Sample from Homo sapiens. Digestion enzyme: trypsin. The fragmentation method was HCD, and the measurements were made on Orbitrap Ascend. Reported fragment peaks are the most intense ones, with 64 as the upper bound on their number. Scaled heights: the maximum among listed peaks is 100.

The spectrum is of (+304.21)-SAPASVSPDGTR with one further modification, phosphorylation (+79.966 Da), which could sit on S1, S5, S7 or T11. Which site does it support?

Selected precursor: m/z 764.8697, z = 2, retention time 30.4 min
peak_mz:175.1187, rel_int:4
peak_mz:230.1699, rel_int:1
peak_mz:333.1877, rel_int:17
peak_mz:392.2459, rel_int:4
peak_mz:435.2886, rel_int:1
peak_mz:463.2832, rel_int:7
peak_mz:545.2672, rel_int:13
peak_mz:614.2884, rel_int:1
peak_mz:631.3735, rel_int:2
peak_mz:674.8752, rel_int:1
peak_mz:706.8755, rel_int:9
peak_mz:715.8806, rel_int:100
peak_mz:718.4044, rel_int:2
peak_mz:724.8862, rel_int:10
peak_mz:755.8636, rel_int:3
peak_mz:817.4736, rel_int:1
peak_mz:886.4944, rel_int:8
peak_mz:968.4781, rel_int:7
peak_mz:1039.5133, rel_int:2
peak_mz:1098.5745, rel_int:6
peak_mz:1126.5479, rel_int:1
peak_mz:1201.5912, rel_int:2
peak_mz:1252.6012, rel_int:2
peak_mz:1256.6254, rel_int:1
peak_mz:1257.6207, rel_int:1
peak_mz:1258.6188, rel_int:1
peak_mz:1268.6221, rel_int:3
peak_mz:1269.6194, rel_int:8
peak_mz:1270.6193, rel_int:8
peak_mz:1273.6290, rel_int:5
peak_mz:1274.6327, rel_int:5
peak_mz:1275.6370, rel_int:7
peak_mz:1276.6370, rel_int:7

With the modification on S7 there is a fit to b5 at 718.4044 and b6 at 817.4736; with it on S5 there is not. Ion(s) y3 at 333.1877 and y5 at 545.2672: match for S7, no match for T11. It is S7, and not S1, that fits b1 at 392.2459, b2 at 463.2832 and b5 at 718.4044. The modification sits at S7, so the peptide is (+304.21)-SAPASVS(+79.97)PDGTR.

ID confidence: 0.99
Peak identities: {"175.12": "y1", "333.19": "y3", "392.25": "b1", "435.29": "a2", "463.28": "b2", "545.27": "y5", "614.29": "y6-98", "631.37": "b4", "715.88": "precursor-98(2+)", "718.40": "b5", "755.86": "precursor-18(2+)", "817.47": "b6", "886.49": "b7-98", "968.48": "y10-98", "1039.51": "y11-98", "1098.57": "b9-98"}